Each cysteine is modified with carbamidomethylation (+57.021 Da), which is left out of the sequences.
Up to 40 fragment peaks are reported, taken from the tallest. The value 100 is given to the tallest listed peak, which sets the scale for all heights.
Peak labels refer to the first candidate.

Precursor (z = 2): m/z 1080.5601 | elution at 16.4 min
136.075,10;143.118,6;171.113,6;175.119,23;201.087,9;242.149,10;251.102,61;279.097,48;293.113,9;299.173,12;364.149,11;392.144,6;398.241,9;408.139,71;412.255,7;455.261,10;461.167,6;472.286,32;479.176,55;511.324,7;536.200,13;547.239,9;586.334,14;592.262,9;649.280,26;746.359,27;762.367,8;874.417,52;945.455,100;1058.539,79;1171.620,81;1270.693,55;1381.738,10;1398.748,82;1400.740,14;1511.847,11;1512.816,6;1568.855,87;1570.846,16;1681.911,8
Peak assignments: immonium Y = 136.075; internal IG-CO = 143.118; internal IG = 171.113; y1 = 175.119; internal EA = 201.087; internal IQ = 242.149; a2 = 251.102; b2 = 279.097; internal YE = 293.113; internal GIQ = 299.173; internal YEA = 364.149; internal GIQV = 398.241; b3 = 408.139; internal IGIQ = 412.255; y4-NH3 = 455.261; b4-H2O = 461.167; y4 = 472.286; b4 = 479.176; y5 = 586.334; b5 = 592.262; b6 = 649.280; y6 = 746.359; b7 = 762.367; y7 = 874.417; y8 = 945.455; y9 = 1058.539; y10 = 1171.620; y11 = 1270.693; y12 = 1398.748; y13 = 1511.847; y14 = 1568.855
Peptide: DYEAIGIQVLLAQCNPTVR (0.99)
Modified residues: only the fixed ones; Molecular formula: C94H154N26O30S; Calculated mass: 2159.1045 Da; Precursor error: +0.5 ppm

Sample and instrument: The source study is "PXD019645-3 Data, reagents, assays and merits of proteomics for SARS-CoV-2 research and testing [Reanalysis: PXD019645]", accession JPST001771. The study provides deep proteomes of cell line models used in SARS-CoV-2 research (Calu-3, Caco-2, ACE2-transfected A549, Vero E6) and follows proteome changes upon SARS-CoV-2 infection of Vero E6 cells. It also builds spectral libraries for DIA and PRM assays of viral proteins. Sample details: material: cells. The digestion used trypsin. Instrument for these spectra: Orbitrap Fusion Lumos.